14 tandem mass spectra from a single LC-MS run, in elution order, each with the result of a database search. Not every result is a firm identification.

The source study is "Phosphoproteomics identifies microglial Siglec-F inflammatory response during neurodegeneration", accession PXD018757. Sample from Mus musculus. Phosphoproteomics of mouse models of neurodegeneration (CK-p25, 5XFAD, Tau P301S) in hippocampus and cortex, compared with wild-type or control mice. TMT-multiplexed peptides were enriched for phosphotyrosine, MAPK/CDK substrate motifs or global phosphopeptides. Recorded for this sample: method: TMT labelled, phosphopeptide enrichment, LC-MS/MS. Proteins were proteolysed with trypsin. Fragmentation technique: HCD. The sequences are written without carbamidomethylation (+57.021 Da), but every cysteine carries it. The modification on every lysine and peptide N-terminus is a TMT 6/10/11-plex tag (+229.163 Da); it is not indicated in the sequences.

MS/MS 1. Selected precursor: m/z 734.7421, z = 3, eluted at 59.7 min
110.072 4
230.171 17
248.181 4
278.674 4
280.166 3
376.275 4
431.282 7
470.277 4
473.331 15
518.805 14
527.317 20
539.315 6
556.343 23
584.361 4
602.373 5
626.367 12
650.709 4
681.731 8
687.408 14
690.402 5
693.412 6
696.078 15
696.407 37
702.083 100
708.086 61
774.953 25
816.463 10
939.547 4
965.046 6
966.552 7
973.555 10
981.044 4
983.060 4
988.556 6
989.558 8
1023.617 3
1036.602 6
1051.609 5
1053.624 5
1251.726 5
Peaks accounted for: 376.275 y(1) | 473.331 y(2) | 602.373 y(3) | 1053.624 y(7) | 527.317 y(7)++ | 1251.726 y(9) | 626.367 y(9)++ | 774.953 y(12)++ | 584.361 y(3)-H2O | 939.547 y(6)-NH3 | 470.277 y(6)-NH3++ | 1036.602 y(7)-NH3 | 518.805 y(7)-NH3++ | 556.343 b(3)-H3PO4 | 278.674 b(3)-H3PO4++ | 1051.609 b(8)-H3PO4 | 816.463 b(13)-H3PO4++ | 702.083 prec-H3PO4+++ | 230.171 cleaved tag
Peptide call: SRT[Phospho]PSLPTPPTREPK [moderate, 65%]; S[Phospho]RTPSLPTPPTREPK [very low, 20%]
These differ only in where the modification sits.

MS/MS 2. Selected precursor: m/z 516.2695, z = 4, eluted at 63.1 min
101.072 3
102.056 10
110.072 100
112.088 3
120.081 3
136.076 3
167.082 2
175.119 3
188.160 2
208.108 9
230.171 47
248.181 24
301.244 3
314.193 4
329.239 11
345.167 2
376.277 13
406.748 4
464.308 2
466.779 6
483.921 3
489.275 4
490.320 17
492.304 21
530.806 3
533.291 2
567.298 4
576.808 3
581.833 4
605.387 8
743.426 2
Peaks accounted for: 376.277 y(1) | 490.320 y(2) | 314.193 y(3)++ | 329.239 b(1) | 492.304 b(2) | 605.387 b(3) | 301.244 a(1) | 464.308 a(2) | 110.072 imm. H | 136.076 imm. Y | 230.171 cleaved tag
Peptide call: VYISS[Phospho]PHSSPAHNK [low, 40%]; VYISSPHSS[Phospho]PAHNK [very low, 30%]; VYISSPHS[Phospho]SPAHNK [very low, 10%]; VYIS[Phospho]SPHSSPAHNK [very low, 5%]
These differ only in where the modification sits.

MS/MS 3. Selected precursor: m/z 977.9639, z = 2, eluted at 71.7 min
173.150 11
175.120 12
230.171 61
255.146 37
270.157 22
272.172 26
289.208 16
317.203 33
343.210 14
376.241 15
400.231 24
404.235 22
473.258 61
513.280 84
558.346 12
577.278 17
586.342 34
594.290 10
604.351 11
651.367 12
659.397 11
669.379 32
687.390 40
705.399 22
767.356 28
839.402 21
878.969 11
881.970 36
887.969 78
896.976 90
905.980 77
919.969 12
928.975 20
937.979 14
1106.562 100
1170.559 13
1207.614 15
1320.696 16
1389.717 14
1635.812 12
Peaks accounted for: 175.120 y(1) | 272.172 y(2) | 343.210 y(3) | 577.278 y(5) | 1170.559 y(12) | 317.203 b(1) | 404.235 b(2) | 604.351 b(4) | 255.146 y(2)-NH3 | 513.280 y(5)-CH4SO | 839.402 y(9)-CH4SO | 1106.562 y(12)-CH4SO | 473.258 b(3)-H2O | 586.342 b(4)-H2O | 687.390 b(5)-H3PO4 | 767.356 b(5)-H2O | 289.208 a(1) | 376.241 a(2) | 928.975 prec-H3PO4++ | 230.171 cleaved tag
Peptide call: SSSLT[Phospho]PGLGGPDSM[Oxidation]APR [moderate, 80%]; SSS[Phospho]LTPGLGGPDSM[Oxidation]APR [very low, 20%]
These differ only in where the modification sits.

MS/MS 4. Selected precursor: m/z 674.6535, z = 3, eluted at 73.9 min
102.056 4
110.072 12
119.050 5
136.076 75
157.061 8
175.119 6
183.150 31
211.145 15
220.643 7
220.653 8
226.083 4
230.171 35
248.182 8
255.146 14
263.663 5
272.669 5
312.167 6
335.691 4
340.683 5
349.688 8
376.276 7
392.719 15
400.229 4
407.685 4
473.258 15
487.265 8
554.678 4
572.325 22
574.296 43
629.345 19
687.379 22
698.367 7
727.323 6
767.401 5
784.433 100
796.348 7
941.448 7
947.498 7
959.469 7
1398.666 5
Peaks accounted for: 175.119 y(1) | 400.229 y(4) | 487.265 y(5) | 574.296 y(6) | 687.379 y(7) | 784.433 y(8) | 392.719 y(8)++ | 947.498 y(9) | 727.323 b(5) | 255.146 y(2)-NH3 | 312.167 y(3)-NH3 | 767.401 y(8)-NH3 | 473.258 b(3)-H3PO4 | 572.325 b(4)-H3PO4 | 629.345 b(5)-H3PO4 | 796.348 b(6)-H2O | 183.150 internal-PI-CO | 211.145 internal-PI | 136.076 imm. Y | 230.171 cleaved tag
Peptide call: SSS[Phospho]VGSSSSYPISSAGPR [low, 40%]; SS[Phospho]SVGSSSSYPISSAGPR [very low, 35%]; S[Phospho]SSVGSSSSYPISSAGPR [very low, 20%]
These differ only in where the modification sits.

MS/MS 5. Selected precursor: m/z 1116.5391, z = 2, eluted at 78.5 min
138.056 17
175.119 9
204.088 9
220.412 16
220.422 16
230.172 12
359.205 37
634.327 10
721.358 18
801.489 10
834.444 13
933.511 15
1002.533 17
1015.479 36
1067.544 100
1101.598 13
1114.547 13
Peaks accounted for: 175.119 y(1) | 359.205 y(3) | 634.327 b(4) | 721.358 b(5) | 834.444 b(6) | 933.511 b(7) | 1015.479 y(11)-H3PO4 | 1114.547 y(12)-H3PO4 | 1002.533 b(8)-H2O | 1101.598 b(9)-H2O | 1067.544 prec-H3PO4++ | 230.172 cleaved tag
Peptide call: TSSESIVSVPASSTSGS[Phospho]PSR [low, 60%]; TSSESIVSVPASS[Phospho]TSGSPSR [very low, 5%]; TSSESIVSVPAS[Phospho]STSGSPSR [very low, 5%]; TSSESIVSVPASSTS[Phospho]GSPSR [very low, 5%]
These differ only in where the modification sits.

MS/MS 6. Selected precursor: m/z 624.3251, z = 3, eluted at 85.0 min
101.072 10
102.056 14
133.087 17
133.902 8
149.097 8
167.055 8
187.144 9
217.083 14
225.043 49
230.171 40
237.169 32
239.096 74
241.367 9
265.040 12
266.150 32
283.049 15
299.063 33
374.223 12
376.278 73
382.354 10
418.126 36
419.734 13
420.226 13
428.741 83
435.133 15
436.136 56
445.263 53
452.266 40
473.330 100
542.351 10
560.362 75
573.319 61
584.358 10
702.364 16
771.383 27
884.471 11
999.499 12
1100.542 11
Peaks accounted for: 376.278 y(1) | 473.330 y(2) | 237.169 y(2)++ | 560.362 y(3) | 374.223 b(2) | 445.263 b(3) | 573.319 b(4) | 702.364 b(5) | 542.351 y(3)-H2O | 771.383 b(6)-H3PO4 | 884.471 b(7)-H3PO4 | 999.499 b(8)-H3PO4 | 1100.542 b(9)-H3PO4 | 217.083 internal-DT | 101.072 imm. Q | 102.056 imm. E | 230.171 cleaved tag
Peptide call: GSAQES[Phospho]LDTISPK [high, 95%]
PTMs: phosphorylation on S6

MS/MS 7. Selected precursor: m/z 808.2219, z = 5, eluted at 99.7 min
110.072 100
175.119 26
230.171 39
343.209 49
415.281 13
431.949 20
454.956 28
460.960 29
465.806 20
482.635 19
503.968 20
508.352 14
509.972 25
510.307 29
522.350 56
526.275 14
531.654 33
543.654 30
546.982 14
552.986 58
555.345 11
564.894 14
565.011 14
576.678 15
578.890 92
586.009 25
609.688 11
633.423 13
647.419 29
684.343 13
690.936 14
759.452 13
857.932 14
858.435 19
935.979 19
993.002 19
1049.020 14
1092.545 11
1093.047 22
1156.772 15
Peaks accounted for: 175.119 y(1) | 343.209 y(3) | 415.281 b(3)++ | 465.806 b(4)++ | 522.350 b(5)++ | 1156.772 b(6) | 578.890 b(6)++ | 647.419 b(7)++ | 431.949 b(7)+++ | 690.936 b(8)++ | 460.960 b(8)+++ | 509.972 b(9)+++ | 552.986 b(10)+++ | 586.009 b(11)+++ | 609.688 b(12)+++ | 526.275 y(6)-H3PO4 | 684.343 y(8)-H3PO4 | 857.932 y(16)-H3PO4++ | 935.979 y(18)-H3PO4++ | 993.002 y(19)-H3PO4++ | 1092.545 y(21)-H3PO4++ | 110.072 imm. H | 230.171 cleaved tag | 510.307 b(9)+++ isotope | 858.435 y(16)-H3PO4++ isotope | 1093.047 y(21)-H3PO4++ isotope
Peptide call: KLETLLHSM[Oxidation]EVAQNGVAKEEGTGESAGGS[Phospho]PAR [very high, 98%]
PTMs: oxidation on M9 and phosphorylation on S29

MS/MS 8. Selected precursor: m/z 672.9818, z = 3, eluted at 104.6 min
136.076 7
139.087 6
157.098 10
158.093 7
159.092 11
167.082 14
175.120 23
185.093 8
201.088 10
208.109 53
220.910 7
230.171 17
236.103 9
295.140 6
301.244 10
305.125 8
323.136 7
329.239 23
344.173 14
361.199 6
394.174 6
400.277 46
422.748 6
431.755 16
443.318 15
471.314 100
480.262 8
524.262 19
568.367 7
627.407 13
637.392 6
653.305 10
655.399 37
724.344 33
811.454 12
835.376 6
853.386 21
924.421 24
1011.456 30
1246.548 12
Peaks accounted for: 175.120 y(1) | 361.199 y(2) | 524.262 y(3) | 653.305 y(4) | 724.344 y(5) | 853.386 y(6) | 924.421 y(7) | 1011.456 y(8) | 329.239 b(1) | 400.277 b(2) | 471.314 b(3) | 568.367 b(4) | 655.399 b(5) | 158.093 y(1)-NH3 | 344.173 y(2)-NH3 | 835.376 y(6)-H2O | 637.392 b(5)-H2O | 811.454 b(7)-H3PO4 | 301.244 a(1) | 443.318 a(3) | 627.407 a(5) | 157.098 internal-PS-CO | 167.082 internal-PS-H2O | 185.093 internal-PS | 201.088 internal-AE | 136.076 imm. Y | 159.092 imm. W | 230.171 cleaved tag
Peptide call: VAAPSSS[Phospho]PSAEAEYWR [high, 85%]; VAAPSS[Phospho]SPSAEAEYWR [very low, 10%]
These differ only in where the modification sits.
PTMs: phosphorylation on S7

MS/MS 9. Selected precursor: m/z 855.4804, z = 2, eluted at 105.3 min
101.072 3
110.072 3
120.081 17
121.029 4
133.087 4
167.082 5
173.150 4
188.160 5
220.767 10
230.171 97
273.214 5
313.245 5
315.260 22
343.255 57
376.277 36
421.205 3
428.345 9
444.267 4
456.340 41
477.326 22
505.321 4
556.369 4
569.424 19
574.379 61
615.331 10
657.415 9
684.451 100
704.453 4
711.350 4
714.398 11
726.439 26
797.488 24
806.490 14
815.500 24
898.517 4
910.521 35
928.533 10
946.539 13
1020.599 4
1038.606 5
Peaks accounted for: 376.277 y(1) | 477.326 y(2) | 574.379 y(3) | 343.255 b(1) | 456.340 b(2) | 569.424 b(3) | 684.451 b(4) | 556.369 y(3)-H2O | 657.415 y(4)-H3PO4 | 928.533 y(7)-H3PO4 | 1038.606 b(8)-H3PO4 | 315.260 a(1) | 428.345 a(2) | 806.490 prec-H3PO4++ | 230.171 cleaved tag
Peptide call: LLLDPSST[Phospho]PTK [high, 85%]; LLLDPSS[Phospho]TPTK [very low, 5%]; LLLDPS[Phospho]STPTK [very low, 5%]
These differ only in where the modification sits.
PTMs: phosphorylation on T8

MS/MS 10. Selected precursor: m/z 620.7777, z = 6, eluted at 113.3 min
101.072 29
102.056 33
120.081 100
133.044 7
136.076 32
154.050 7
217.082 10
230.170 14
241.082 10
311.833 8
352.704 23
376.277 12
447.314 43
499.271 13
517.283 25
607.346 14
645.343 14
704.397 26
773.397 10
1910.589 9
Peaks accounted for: 376.277 y(1) | 447.314 y(2) | 607.346 y(3) | 704.397 y(4) | 352.704 y(4)++ | 517.283 b(3) | 645.343 b(4) | 773.397 b(5) | 499.271 b(3)-H2O | 217.082 internal-SE | 101.072 imm. Q | 102.056 imm. E | 120.081 imm. F | 133.044 imm. C(cam) | 136.076 imm. Y | 230.170 cleaved tag
Peptide call: EGTQQAS[Phospho]EGYFSQSQEEEFAQSEEPCAK [very low, 30%]; EGTQQASEGYFSQSQEEEFAQS[Phospho]EEPCAK [very low, 20%]; EGTQQASEGYFS[Phospho]QSQEEEFAQSEEPCAK [very low, 15%]; EGTQQASEGYFSQS[Phospho]QEEEFAQSEEPCAK [very low, 15%]
These differ only in where the modification sits.

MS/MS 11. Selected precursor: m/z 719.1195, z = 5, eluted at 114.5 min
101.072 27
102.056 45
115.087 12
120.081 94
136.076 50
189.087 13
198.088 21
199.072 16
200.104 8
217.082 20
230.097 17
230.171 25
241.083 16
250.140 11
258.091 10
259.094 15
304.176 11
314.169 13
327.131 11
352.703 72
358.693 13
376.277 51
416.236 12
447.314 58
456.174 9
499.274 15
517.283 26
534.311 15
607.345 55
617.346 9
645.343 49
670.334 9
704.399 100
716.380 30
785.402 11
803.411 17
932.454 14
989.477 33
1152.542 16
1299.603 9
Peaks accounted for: 376.277 y(1) | 447.314 y(2) | 607.345 y(3) | 304.176 y(3)++ | 704.399 y(4) | 352.703 y(4)++ | 416.236 b(2) | 517.283 b(3) | 645.343 b(4) | 716.380 b(5) | 803.411 b(6) | 932.454 b(7) | 989.477 b(8) | 1152.542 b(9) | 1299.603 b(10) | 499.274 b(3)-H2O | 785.402 b(6)-H2O | 617.346 a(4) | 189.087 internal-SE-CO | 199.072 internal-SE-H2O | 200.104 internal-QA | 217.082 internal-SE | 230.097 internal-PC-CO | 241.083 internal-EE-H2O | 258.091 internal-PC | 259.094 internal-EE | 101.072 imm. Q | 102.056 imm. E | 120.081 imm. F | 136.076 imm. Y | 230.171 cleaved tag
Peptide call: EGTQASEGYFSQSQEEEFAQS[Phospho]EEPCAK [low, 50%]; EGTQASEGYFSQS[Phospho]QEEEFAQSEEPCAK [very low, 25%]; EGTQASEGYFS[Phospho]QSQEEEFAQSEEPCAK [very low, 25%]
These differ only in where the modification sits.

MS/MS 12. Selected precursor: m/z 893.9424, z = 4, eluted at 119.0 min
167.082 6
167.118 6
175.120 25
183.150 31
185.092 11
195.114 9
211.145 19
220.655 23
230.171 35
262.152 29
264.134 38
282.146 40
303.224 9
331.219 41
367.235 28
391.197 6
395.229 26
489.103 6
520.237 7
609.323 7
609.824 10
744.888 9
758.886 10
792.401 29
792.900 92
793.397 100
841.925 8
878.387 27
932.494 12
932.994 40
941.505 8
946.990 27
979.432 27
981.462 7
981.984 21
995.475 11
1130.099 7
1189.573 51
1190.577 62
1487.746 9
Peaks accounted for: 175.120 y(1) | 262.152 y(2) | 391.197 y(3) | 520.237 y(4) | 878.387 y(8) | 979.432 y(9) | 1189.573 y(11) | 792.401 y(15)++ | 331.219 b(1) | 609.323 b(10)++ | 995.475 b(17)++ | 792.900 b(14)-H3PO4++ | 303.224 a(1) | 264.134 internal-PPS-H2O | 282.146 internal-PPS | 395.229 internal-LPPS | 230.171 cleaved tag | 609.824 b(10)++ isotope | 793.397 b(14)-H3PO4++ isotope | 1190.577 y(11) isotope
Peptide call: TPASSSETARPSNS[Phospho]PPLPPSLPLTGTAEEESR [very low, 30%]; TPAS[Phospho]SSETARPSNSPPLPPSLPLTGTAEEESR [very low, 25%]; TPASS[Phospho]SETARPSNSPPLPPSLPLTGTAEEESR [very low, 15%]; TPASSS[Phospho]ETARPSNSPPLPPSLPLTGTAEEESR [very low, 10%]
These differ only in where the modification sits.

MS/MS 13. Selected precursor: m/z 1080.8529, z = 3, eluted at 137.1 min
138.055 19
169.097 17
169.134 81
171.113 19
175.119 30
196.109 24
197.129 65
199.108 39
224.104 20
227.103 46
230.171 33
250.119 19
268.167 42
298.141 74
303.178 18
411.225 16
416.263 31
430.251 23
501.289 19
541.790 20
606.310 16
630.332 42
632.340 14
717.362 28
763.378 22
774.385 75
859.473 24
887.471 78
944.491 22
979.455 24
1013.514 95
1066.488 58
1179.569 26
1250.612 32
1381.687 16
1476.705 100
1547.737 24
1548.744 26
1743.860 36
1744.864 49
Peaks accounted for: 175.119 y(1) | 303.178 y(3) | 416.263 y(4) | 632.340 y(6) | 763.378 y(7) | 979.455 y(9) | 1066.488 y(10) | 1179.569 y(11) | 1250.612 y(12) | 1476.705 y(14) | 1547.737 y(15) | 1743.860 y(17) | 430.251 b(2) | 501.289 b(3) | 630.332 b(4) | 717.362 b(5) | 774.385 b(6) | 887.471 b(7) | 944.491 b(8) | 1013.514 b(9)-H3PO4 | 859.473 a(7) | 169.097 internal-AP | 169.134 internal-PV-CO | 171.113 internal-GL | 197.129 internal-PV | 199.108 internal-PT | 227.103 internal-PE | 268.167 internal-PVA | 298.141 internal-APE | 411.225 internal-PEAL | 230.171 cleaved tag | 1548.744 y(15) isotope | 1744.864 y(17) isotope
Peptide call: AEAESGLGS[Phospho]PTSTPVAPEALSSEMSELGAR [high, 95%]
PTMs: phosphorylation on S9

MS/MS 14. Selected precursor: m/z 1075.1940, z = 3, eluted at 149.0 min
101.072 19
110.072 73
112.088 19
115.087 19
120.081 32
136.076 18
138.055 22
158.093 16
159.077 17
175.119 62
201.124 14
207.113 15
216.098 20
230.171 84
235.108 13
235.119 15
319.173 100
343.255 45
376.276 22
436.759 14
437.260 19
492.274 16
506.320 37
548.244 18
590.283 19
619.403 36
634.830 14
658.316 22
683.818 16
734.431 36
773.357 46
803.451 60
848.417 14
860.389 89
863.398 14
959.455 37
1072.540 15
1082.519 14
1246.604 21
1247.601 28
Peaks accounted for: 175.119 y(1) | 319.173 y(3) | 548.244 y(6) | 773.357 y(8) | 860.389 y(9) | 959.455 y(10) | 1072.540 y(11) | 1246.604 y(13) | 343.255 b(1) | 506.320 b(2) | 619.403 b(3) | 734.431 b(4) | 158.093 y(1)-NH3 | 803.451 b(5)-H3PO4 | 159.077 internal-SA | 201.124 internal-SI | 207.113 internal-SF-CO | 216.098 internal-TN | 235.108 internal-SF | 101.072 imm. Q | 112.088 imm. R-NH3 | 120.081 imm. F | 136.076 imm. Y | 230.171 cleaved tag | 1247.601 y(13) isotope
Peptide call: IYIDS[Phospho]PTNTSISAASFSSLVSPQGGDGSR [high, 85%]
PTMs: phosphorylation on S5